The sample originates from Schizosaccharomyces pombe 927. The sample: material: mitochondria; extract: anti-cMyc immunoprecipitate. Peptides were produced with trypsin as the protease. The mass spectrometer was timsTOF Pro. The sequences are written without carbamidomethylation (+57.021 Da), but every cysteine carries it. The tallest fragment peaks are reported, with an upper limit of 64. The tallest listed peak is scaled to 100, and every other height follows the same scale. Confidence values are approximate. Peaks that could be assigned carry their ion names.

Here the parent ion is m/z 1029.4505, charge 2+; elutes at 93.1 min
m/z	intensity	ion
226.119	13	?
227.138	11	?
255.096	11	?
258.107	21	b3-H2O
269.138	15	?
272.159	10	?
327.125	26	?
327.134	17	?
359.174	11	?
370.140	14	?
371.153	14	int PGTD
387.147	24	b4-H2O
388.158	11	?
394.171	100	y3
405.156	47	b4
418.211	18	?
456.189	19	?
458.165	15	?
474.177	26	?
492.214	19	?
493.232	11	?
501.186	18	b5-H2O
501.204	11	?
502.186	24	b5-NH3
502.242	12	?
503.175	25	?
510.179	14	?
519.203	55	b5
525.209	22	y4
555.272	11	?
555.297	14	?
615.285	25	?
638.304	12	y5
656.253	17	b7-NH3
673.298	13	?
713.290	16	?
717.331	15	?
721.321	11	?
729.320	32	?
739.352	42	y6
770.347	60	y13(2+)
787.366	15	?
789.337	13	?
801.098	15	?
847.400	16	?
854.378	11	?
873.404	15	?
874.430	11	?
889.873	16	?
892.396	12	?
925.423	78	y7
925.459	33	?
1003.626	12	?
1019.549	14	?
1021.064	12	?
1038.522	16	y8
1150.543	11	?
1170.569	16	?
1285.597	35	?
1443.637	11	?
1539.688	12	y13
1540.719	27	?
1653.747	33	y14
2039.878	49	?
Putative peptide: SSTENPGTDMIWTLMSCK - 0.90
Mods: only the fixed ones | Calculated monoisotopic mass: 2056.8904 Da | Precursor error: -1.9 ppm | Matched intensity: 43% | Bond coverage: 8 of 17 | Protein match: Lanosterol 14-alpha demethylase erg11 (erg11, Q09736) | Observed mass: 2056.886 Da | Order taken from the database: S1-E4, P6-M10, S16-K18